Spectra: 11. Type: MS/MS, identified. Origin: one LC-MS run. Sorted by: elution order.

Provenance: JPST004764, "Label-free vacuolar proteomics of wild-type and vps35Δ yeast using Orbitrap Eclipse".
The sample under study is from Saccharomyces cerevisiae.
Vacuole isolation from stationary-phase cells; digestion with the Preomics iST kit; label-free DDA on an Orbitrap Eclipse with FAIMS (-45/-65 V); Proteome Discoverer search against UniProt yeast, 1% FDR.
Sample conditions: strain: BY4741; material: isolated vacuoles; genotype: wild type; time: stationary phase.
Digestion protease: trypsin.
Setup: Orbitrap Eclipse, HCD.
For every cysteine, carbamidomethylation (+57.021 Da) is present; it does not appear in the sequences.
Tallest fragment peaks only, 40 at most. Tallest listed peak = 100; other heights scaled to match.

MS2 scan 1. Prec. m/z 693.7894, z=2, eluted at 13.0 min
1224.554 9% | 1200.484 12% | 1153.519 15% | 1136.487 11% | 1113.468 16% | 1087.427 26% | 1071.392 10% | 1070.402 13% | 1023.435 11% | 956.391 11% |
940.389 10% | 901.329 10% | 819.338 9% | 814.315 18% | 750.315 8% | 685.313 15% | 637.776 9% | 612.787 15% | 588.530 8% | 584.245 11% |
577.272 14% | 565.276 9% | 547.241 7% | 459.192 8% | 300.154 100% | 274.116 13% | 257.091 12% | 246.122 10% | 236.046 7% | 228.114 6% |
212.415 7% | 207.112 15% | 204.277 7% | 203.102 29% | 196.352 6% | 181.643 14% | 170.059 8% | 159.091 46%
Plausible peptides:
- WSGENTQHM(ox)PPS (confidence 99%)
Protein match: Uncharacterized transporter YBR287W (YBR287W, P38355) | Location: 179-190
Matched peaks:
mz,ion
203.10,y2 +PS
300.15,y3 +P
584.25,y5 +HM(ox)
1113.47,y10
1200.48,y11 +S
274.12,b2 +WS
940.39,b8
1087.43,b9 +M(ox)
1136.49,y11-CH4SO
1070.40,b9-NH3
246.12,a2
159.09,immonium W

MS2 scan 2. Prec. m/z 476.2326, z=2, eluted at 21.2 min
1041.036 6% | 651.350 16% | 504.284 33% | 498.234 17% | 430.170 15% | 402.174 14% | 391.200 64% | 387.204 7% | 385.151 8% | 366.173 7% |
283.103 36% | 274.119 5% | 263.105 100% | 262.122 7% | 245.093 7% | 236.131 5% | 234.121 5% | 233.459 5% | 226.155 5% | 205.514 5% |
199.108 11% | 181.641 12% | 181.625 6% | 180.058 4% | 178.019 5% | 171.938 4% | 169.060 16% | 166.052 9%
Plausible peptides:
- EGNFLKPM(ox) (confidence 99%)
Protein match: Vacuolar membrane protease (PFF1, P38244) | Location: 746-753
Matched peaks:
mz,ion
166.05,y1 +M(ox)
263.11,y2 +P
391.20,y3 +K
504.28,y4 +L
651.35,y5 +F
199.11,y2-CH4SO
245.09,y2-H2O
169.06,b2-H2O
283.10,b3-H2O
430.17,b4-H2O
226.16,internal KP

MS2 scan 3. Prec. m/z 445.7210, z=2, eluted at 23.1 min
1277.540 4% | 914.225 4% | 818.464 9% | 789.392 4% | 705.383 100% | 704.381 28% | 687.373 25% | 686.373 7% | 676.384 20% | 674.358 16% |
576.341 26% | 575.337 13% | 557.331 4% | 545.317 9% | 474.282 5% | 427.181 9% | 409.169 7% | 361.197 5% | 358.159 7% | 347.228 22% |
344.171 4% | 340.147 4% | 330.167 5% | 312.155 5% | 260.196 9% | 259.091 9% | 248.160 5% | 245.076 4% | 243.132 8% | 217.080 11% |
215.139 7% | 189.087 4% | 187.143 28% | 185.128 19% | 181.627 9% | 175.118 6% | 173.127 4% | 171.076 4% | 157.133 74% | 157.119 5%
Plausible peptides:
- TDEAIWR (confidence 90%)
Protein match: Metal resistance protein YCF1 (YCF1, P39109) | Location: 1374-1380
Matched peaks:
mz,ion
175.12,y1 +R
361.20,y2 +W
474.28,y3 +I
545.32,y4 +A
674.36,y5 +E
789.39,y6 +D
217.08,b2 +TD
344.17,y2-NH3
189.09,a2

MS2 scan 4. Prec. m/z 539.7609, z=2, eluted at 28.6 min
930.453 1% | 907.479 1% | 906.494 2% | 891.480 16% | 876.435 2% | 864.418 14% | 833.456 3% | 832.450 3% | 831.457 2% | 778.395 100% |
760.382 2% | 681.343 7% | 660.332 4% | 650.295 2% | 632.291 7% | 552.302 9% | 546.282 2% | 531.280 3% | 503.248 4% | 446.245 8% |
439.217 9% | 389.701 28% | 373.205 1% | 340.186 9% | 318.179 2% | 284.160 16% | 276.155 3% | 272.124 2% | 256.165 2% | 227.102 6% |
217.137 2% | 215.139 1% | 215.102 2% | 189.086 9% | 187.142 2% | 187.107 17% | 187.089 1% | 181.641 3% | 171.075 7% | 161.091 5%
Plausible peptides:
- DVGFNDLNGK (confidence 85%)
Protein match: MAP-homologous protein 1 (MHP1, P43638) | Location: 864-873
Matched peaks:
mz,ion
318.18,y3 +NGK
546.28,y5 +DL
660.33,y6 +N
864.42,y8 +GF
215.10,b2 +DV
272.12,b3 +G
187.11,a2

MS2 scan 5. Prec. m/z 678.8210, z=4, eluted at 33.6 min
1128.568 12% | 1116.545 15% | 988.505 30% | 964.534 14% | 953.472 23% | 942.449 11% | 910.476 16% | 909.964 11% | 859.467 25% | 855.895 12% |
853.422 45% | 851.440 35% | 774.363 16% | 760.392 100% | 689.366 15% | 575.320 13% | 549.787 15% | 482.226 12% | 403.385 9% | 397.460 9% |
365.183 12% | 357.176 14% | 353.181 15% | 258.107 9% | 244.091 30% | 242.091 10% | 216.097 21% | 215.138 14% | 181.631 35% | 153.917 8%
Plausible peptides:
- NEITDSM(ox)SLGEPSAHYLPSHQLNR (confidence 90%)
Protein match: NADPH--cytochrome P450 reductase (NCP1, P16603) | Location: 230-253
Matched peaks:
mz,ion
851.44,y7
964.53,y8 +L
760.39,y13^2+
853.42,y15^2+ +GE
909.96,y16^2+ +L
953.47,y17^2+ +S
244.09,b2 +NE
357.18,b3 +I
216.10,a2
215.14,internal IT

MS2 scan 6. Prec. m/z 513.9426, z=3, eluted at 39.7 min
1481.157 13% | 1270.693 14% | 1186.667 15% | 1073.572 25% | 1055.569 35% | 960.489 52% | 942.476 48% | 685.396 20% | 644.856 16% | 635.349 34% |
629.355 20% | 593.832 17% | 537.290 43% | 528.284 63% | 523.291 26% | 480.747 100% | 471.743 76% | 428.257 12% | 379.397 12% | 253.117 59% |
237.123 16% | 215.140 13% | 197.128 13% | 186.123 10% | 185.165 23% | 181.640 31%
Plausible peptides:
- IQHHITETILTYA (confidence 85%)
Protein match: Low-affinity phosphate transporter PHO91 (PHO91, P27514) | Location: 273-285
Matched peaks:
mz,ion
253.12,y2 +YA
629.36,b5
960.49,b8 +TET
480.75,b8^2+
1073.57,b9 +I
537.29,b9^2+
1186.67,b10 +L
593.83,b10^2+
942.48,b8-H2O
471.74,b8-H2O^2+
1055.57,b9-H2O
528.28,b9-H2O^2+
635.35,b11-H2O^2+
197.13,internal IT-H2O
215.14,internal IT

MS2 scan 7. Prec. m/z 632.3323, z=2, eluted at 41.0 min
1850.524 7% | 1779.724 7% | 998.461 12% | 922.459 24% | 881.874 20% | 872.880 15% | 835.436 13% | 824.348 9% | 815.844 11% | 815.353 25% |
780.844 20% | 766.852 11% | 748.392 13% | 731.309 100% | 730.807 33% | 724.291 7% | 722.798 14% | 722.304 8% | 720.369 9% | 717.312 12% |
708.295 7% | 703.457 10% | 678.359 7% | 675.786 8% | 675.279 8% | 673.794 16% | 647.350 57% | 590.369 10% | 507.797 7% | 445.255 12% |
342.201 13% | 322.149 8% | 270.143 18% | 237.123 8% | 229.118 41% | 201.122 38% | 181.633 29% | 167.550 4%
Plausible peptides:
- DILSSTPPLHPS (confidence 90%)
Protein match: Vacuolar protein sorting-associated protein 62 (VPS62, P53285) | Location: 57-68
Matched peaks:
mz,ion
647.35,y6
748.39,y7 +T
835.44,y8 +S
922.46,y9 +S
229.12,b2 +DI
342.20,b3 +L
322.15,y3-H2O
201.12,a2
445.26,internal PPLH

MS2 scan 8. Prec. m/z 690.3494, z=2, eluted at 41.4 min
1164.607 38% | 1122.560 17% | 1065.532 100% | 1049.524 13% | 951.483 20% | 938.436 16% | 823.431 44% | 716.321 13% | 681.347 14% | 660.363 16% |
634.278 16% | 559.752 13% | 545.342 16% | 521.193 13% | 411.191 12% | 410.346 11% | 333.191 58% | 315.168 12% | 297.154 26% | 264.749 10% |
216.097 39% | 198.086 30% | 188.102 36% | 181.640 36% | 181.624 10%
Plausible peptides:
- NTVNQYDLVWK (confidence 99%)
Protein match: Uncharacterized protein YMR160W (YMR160W, Q03823) | Location: 708-718
Matched peaks:
mz,ion
333.19,y2 +WK
545.34,y4 +LV
660.36,y5 +D
823.43,y6 +Y
951.48,y7 +Q
1065.53,y8 +N
1164.61,y9 +V
216.10,b2 +NT
315.17,b3 +V
198.09,b2-H2O
297.15,b3-H2O
188.10,a2
681.35,precursor-H2O^2+
521.19,internal NQYD

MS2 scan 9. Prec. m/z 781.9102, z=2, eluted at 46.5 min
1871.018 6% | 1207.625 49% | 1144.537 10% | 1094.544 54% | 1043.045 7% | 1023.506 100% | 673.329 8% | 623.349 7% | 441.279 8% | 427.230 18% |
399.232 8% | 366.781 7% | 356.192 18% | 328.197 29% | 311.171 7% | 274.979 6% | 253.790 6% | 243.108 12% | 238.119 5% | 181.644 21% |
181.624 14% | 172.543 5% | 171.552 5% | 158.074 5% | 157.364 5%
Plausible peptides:
- GGAGIIAPSTDSLTFR (confidence 90%)
Protein match: Low-affinity phosphate transporter PHO91 (PHO91, P27514) | Location: 394-409
Matched peaks:
mz,ion
623.35,y5
1023.51,y9
1094.54,y10 +A
1207.63,y11 +I
243.11,b4
356.19,b5 +I
328.20,a5

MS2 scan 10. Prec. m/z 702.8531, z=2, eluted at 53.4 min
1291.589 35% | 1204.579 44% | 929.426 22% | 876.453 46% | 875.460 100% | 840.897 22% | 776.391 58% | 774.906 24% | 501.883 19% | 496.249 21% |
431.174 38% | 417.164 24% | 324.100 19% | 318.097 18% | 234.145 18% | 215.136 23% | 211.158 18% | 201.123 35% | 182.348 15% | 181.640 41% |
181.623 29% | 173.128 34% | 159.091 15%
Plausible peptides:
- LSDDVVDQWLSK (confidence 90%)
Protein match: Probable circularly permuted 1,3-beta-glucanase TOS1 (TOS1, P38288) | Location: 436-447
Matched peaks:
mz,ion
234.15,y2 +SK
776.39,y6
875.46,y7 +V
1204.58,y10 +DDV
201.12,b2 +LS
431.17,b4 +DD
173.13,a2
159.09,immonium W

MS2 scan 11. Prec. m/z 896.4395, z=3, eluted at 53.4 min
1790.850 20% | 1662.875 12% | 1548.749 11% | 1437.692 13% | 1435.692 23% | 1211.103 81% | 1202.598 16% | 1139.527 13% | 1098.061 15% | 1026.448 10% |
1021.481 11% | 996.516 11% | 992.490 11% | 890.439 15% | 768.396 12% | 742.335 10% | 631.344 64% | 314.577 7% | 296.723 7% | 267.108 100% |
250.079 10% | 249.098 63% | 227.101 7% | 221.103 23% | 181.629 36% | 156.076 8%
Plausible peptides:
- EHPEFGETVLLSEQVSHHPPVTAF (confidence 90%)
Protein match: Oxysterol-binding protein homolog 4 (KES1, P35844) | Location: 127-150
Matched peaks:
mz,ion
631.34,y6
768.40,y7 +H
992.49,y9 +SH
1435.69,y13
1098.06,y20^2+
1211.10,y22^2+ +PE
267.11,b2 +EH
1026.45,b9
1139.53,b10 +L
1202.60,y11-NH3
249.10,b2-H2O
890.44,precursor-H2O^3+
227.10,internal PE